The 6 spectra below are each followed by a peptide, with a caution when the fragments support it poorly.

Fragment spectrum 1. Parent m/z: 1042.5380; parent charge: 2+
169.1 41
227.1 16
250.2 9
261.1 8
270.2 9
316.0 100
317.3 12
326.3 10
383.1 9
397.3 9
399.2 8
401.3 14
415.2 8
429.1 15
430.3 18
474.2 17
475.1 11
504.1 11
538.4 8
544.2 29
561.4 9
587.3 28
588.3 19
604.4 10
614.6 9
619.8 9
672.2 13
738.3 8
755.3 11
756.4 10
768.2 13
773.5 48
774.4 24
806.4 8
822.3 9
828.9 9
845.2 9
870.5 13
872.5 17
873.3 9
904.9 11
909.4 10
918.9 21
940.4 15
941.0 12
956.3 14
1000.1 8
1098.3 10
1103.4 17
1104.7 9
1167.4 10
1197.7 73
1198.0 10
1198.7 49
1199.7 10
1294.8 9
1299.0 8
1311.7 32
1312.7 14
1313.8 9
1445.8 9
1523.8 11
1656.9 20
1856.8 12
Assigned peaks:
y4	474.2
y5 +L	587.3
y7 +SV	773.5
y8 +V	872.5
y11 +PEV	1197.7
y12 +N	1311.7
y15++ +DQT	828.9
b2 +(+26.02)-AA	169.1
b3 +M(+15.99)	316.0
b4 +L	429.1
b5 +D	544.2
b6 +Q	672.2
y14-NH3	1523.8
b7-H2O	755.3
a4	401.3
y7 isotope	774.4
y8 isotope	873.3
y12 isotope	1312.7
Proposed peptides:
#1 (+26.02)-AAM(+15.99)LDQTNPEVVSVLNNVK 90%
Modifications: an acetaldehyde adduct on the N-terminus and oxidation on M3
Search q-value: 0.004

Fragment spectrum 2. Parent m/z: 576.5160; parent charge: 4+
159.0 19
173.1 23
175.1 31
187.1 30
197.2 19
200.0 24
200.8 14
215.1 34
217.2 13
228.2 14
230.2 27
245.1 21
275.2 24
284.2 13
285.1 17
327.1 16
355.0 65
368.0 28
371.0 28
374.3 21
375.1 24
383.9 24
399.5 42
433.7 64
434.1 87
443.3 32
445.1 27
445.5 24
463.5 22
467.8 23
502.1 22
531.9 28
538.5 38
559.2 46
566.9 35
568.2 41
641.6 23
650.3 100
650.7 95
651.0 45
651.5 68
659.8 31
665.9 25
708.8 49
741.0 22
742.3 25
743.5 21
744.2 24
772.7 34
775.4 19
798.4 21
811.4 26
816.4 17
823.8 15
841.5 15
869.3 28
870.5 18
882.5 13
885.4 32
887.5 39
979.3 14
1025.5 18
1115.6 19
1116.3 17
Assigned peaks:
y2 +KK	275.2
y3 +V	374.3
y8	885.4
y8++	443.3
y10 +DD	1115.6
y12++ +VW(+15.99)	708.8
y13++ +A	744.2
y15++ +TG	823.8
b2 +LT	215.1
b9	816.4
b10 +A	887.5
y7-NH3	811.4
b2-H2O	197.2
b9-H2O	798.4
b10-H2O	869.3
b17-H2O++	841.5
a2	187.1
y14++ or b16-H2O++	772.7
Proposed peptides:
#1 LTAEGGETGAVW(+15.99)DDGSHDDVKK 50%

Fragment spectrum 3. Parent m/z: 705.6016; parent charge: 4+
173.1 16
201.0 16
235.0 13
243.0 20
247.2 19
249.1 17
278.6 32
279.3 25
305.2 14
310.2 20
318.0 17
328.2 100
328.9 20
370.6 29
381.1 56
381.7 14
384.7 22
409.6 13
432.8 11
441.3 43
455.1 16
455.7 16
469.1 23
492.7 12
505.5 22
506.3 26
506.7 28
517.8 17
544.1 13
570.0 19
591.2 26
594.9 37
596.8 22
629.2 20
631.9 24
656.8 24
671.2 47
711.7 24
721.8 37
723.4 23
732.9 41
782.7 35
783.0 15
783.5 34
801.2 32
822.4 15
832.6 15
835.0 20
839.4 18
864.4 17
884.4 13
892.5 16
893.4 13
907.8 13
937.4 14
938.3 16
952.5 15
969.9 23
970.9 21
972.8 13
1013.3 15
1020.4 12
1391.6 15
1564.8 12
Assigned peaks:
y2 +YK	310.2
y4++ +E(+57.02)L	305.2
y12	1391.6
y14++ +TA	782.7
y17++ +EFV	969.9
b4++	278.6
b5++ +V	328.2
b6++ +L	384.7
b7++ +L	441.3
b10++ +EFV	629.2
b7-NH3	864.4
a3	381.1
y4-H2O or b16+++	591.2
Proposed peptides:
#1 RDHM(+15.99)VLLEFVTAAGITHGMDE(+57.02)LYK 20%
#2 RDHM(+15.99)VLLEFVTAAGITH(+57.02)GMDELYK 15%
#3 RDHM(+15.99)VLLEFVTAAGITHGM(+57.02)DELYK 10%
#4 RDHM(+15.99)VLLEFVTAAGITHGMD(+57.02)ELYK 5%

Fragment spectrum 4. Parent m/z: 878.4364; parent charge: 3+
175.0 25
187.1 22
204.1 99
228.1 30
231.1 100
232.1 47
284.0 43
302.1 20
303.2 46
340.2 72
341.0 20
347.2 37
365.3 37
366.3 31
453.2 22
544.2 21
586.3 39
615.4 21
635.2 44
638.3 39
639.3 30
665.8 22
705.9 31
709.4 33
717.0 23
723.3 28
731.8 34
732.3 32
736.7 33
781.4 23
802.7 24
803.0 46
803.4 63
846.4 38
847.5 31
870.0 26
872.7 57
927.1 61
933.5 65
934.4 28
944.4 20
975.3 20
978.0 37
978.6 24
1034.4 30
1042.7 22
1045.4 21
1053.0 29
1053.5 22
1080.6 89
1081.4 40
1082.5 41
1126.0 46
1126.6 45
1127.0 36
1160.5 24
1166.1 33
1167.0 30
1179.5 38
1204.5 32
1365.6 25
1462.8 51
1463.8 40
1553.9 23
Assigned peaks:
y2 +GK	204.1
y3 +V	303.2
y6 +GYD	638.3
y7 +A	709.4
y8 +H	846.4
y9 +S	933.5
y10 +F	1080.6
y11 +V	1179.5
y12 +W	1365.6
y13 +P	1462.8
y13++	731.8
y16++ +FNE	927.1
y17++ +T	978.0
y18++ +I	1034.4
y20+++ +HW(+15.99)	803.0
b2 +VK	228.1
b3 +H	365.3
b6 +W(+15.99)IT	781.4
b9++ +FNE	586.3
b12 +PWV	1553.9
b19++	1166.1
y2-NH3	187.1
b3-H2O	347.2
y13-NH3++ or y13-H2O++	723.3
precursor-H2O+++	872.7
y9 isotope	934.4
y10 isotope	1081.4
y13 isotope	1463.8
Proposed peptides:
#1 VKHW(+15.99)ITFNEPWVFSHAGYDVGK 70%

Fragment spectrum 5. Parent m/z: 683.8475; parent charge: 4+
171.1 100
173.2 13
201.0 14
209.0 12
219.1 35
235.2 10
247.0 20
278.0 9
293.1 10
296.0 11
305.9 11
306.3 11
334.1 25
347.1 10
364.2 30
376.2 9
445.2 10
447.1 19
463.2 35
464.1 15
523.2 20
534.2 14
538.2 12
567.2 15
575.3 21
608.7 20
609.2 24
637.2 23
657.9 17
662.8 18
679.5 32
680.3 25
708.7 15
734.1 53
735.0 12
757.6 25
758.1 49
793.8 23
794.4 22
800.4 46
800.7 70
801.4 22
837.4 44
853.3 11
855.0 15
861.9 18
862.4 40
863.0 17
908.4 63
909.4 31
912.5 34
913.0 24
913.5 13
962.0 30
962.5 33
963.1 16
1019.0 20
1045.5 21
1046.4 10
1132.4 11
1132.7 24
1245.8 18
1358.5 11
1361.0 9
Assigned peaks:
y4	538.2
y5 +V	637.2
y7 +EA	837.4
y8 +A	908.4
y9 +H	1045.5
y10 +S	1132.4
y12 +LI	1358.5
y14++ +NL	793.8
y15++ +H	862.4
y15+++	575.3
y16++ +T	912.5
y17++ +V	962.0
y18++ +L	1019.0
y19+++ +Y	734.1
y20+++ +A	757.6
y22+++ +YE	855.0
b2 +(+26.02)-SG	171.1
b3 +Y	334.1
b4 +E	463.2
b5 +A	534.2
b4-H2O	445.2
y21+++ or b14++	800.7
b4 isotope	464.1
y9 isotope	1046.4
Proposed peptides:
#1 (+26.02)-SGYEAYLVTHNLLISHAEAVEAYR 75%

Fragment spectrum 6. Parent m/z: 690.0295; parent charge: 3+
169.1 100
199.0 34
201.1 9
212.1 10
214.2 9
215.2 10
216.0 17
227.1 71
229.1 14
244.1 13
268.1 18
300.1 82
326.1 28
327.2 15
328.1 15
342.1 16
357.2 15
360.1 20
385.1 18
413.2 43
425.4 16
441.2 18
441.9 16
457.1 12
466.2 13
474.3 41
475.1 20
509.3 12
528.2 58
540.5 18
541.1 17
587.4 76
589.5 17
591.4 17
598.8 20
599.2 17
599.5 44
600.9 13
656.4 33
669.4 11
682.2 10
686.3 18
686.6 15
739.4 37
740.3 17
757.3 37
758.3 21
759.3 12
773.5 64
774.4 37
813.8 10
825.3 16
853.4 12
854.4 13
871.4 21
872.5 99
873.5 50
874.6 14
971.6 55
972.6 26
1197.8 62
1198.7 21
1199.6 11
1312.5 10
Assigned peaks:
y3 +NVK	360.1
y4 +N	474.3
y5 +L	587.4
y6 +V	686.3
y7 +S	773.5
y8 +V	872.5
y9 +V	971.6
y11 +PE	1197.8
y11++	599.5
y12++ +N	656.4
b2 +(+26.02)-AA	169.1
b3 +M	300.1
b4 +L	413.2
b5 +D	528.2
b7 +QT	757.3
b8 +N	871.4
b11++ +PEV	598.8
y2-NH3	229.1
y3-H2O	342.1
y6-NH3	669.4
b7-H2O	739.4
b8-H2O	853.4
b8-NH3	854.4
b10-H2O++	540.5
b7 isotope	758.3
y7 isotope	774.4
y8 isotope	873.5
y9 isotope	972.6
y11 isotope	1198.7
Proposed peptides:
#1 (+26.02)-AAMLDQTNPEVVSVLNNVK 85%
Modifications: an acetaldehyde adduct on the N-terminus
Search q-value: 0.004

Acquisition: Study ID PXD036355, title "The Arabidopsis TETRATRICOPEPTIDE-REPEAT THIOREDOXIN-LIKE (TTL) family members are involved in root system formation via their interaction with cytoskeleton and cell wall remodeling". Organism(s): Arabidopsis thaliana. Protease: trypsin. The mass spectrometer used for acquisition was Orbitrap Fusion. Fragments were measured at unit resolution, so match them within 0.5 m/z.